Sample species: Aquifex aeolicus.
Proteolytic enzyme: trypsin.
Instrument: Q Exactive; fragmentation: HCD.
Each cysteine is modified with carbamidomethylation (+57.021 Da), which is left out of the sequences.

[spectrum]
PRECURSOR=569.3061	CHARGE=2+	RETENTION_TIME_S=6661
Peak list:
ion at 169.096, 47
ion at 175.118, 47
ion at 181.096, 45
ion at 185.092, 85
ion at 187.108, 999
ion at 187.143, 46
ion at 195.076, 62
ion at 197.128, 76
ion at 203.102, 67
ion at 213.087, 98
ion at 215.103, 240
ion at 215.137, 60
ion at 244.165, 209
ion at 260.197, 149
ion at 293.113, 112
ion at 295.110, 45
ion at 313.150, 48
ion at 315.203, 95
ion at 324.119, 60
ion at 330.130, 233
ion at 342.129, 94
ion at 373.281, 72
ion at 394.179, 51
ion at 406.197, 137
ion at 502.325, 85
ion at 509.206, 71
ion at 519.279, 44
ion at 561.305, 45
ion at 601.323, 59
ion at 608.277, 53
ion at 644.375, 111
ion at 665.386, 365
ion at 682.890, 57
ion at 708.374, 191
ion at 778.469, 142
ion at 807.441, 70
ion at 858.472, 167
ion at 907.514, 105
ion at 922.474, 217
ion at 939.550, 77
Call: ETEIYEILK - 99%
Modifications: none
Elemental formula: C52H84N10O18
Mass error: +1.0 ppm
Backbone bonds with an ion: 6 of 8
Organism: Aquifex aeolicus
Precursor neutral mass: 1136.598 Da
Ion assignments:
- 203.102: a2
- 213.087: b2-H2O
- 260.197: y2
- 342.129: b3-H2O
- 373.281: y3
- 406.197: internal EIY
- 502.325: y4
- 519.279: internal IYEI
- 665.386: y5
- 778.469: y6
- 907.514: y7
Likely interfering peptide: DVDVFM[+15.9949]VAPK, charge 2, m/z 568.79; its peaks: b2 215.103, y2 244.165, y3 315.203, b3 330.130, y5 561.305, y6 708.374, y7 807.441, y8 922.474